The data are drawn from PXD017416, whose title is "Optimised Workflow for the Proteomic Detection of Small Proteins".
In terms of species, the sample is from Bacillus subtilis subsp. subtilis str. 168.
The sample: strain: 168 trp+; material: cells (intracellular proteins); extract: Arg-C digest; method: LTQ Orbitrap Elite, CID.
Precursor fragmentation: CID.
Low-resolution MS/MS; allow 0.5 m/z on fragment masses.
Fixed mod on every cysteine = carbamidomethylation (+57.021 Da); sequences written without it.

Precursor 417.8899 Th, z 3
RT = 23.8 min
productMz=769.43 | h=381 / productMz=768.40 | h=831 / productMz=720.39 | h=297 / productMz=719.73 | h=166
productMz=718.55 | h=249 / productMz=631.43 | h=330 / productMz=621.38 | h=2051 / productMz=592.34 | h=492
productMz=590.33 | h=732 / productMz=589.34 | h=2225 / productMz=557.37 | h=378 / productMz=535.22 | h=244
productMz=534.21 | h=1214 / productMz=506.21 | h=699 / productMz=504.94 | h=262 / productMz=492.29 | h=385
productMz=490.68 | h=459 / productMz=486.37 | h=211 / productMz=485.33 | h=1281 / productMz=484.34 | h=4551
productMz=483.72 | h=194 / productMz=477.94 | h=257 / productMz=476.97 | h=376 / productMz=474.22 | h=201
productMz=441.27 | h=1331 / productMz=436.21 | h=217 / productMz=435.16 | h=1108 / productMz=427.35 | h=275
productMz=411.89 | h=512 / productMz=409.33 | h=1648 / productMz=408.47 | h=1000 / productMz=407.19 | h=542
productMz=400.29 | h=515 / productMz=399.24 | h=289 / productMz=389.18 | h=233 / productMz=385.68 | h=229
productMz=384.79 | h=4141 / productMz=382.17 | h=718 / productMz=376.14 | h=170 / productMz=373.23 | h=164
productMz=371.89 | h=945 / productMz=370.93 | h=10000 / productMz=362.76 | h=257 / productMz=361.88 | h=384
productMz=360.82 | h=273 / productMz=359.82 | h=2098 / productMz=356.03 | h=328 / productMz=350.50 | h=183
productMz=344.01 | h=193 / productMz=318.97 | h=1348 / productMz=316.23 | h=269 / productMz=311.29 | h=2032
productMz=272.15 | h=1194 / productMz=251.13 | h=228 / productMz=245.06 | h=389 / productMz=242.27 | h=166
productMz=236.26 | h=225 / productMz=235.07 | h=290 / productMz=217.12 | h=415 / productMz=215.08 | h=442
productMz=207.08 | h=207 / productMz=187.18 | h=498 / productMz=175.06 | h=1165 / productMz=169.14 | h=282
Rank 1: [-17.0265]-QGEHVPHLVPR (very high)
Modified residues: cyclisation to pyroglutamate on the N-terminus
Elemental formula: C56H86N18O15
Calculated mass: 1250.6520 Da
Explained intensity: 50%
Cleavages seen: 9 of 10
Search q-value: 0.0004
Precursor neutral mass: 1250.648 Da
Peak identities:
y4 484.34
b7²⁺ 384.79
y6²⁺ 359.82
y5 621.38
y5²⁺ 311.29
y7²⁺ 409.33
y8³⁺ 318.97
b8²⁺ 441.27
y4 isotope 485.33
b5 534.21
y2 272.15
y1 175.06
b4 435.16
b7 768.40
b7 isotope 769.43
b2 169.14
b6²⁺ 316.23
y6 718.55
b5 isotope 535.22
b4 isotope 436.21